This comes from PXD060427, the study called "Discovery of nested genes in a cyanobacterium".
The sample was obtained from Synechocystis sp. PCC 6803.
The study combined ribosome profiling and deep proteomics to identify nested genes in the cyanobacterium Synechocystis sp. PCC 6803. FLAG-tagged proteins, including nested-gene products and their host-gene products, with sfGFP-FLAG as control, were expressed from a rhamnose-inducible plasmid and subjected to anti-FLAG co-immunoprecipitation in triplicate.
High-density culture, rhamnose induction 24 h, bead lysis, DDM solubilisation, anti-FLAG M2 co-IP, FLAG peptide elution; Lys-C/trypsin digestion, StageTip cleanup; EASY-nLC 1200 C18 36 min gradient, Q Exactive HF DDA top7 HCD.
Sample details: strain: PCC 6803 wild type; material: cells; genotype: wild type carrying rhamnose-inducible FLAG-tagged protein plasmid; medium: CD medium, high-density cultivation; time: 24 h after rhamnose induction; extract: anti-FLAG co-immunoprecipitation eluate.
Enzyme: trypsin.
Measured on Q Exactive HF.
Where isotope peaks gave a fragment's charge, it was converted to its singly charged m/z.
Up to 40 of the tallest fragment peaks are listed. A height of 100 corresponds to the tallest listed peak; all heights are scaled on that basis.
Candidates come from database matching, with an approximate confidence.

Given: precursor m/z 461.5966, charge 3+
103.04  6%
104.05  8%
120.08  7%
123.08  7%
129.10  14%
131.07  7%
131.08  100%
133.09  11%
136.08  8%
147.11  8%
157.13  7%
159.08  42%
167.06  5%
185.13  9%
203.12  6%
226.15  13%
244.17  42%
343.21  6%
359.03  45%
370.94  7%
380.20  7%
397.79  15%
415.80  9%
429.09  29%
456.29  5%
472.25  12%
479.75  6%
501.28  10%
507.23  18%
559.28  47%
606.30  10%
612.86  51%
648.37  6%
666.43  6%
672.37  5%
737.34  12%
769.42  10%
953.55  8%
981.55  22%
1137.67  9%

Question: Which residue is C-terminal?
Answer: Lysine [K].

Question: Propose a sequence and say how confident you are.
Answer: SASVRIPLSGGNPK
Est. probability: 99%

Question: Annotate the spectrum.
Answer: 129.10 y1-H2O+; 131.08 a2+; 147.11 y1+; 159.08 b2+; 226.15 y2-H2O+; 244.17 y2+; 343.21 internal-SVR; 456.29 internal-SVRI; 472.25 y5+; 501.28 b5+; 559.28 y6+; 612.86 y12++; 648.37 y13++; 672.37 y7+; 769.42 y8+; 1137.67 y11+

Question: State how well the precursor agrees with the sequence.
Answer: m/z calculated: 461.5965. Resulting error: +0.2 ppm.

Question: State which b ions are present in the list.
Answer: b2 and b5.

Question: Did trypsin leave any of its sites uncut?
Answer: 1 (after R5).

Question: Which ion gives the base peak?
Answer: That peak, m/z 131.08, is a2+: the first 2 residues (SA), charge 1+, minus CO.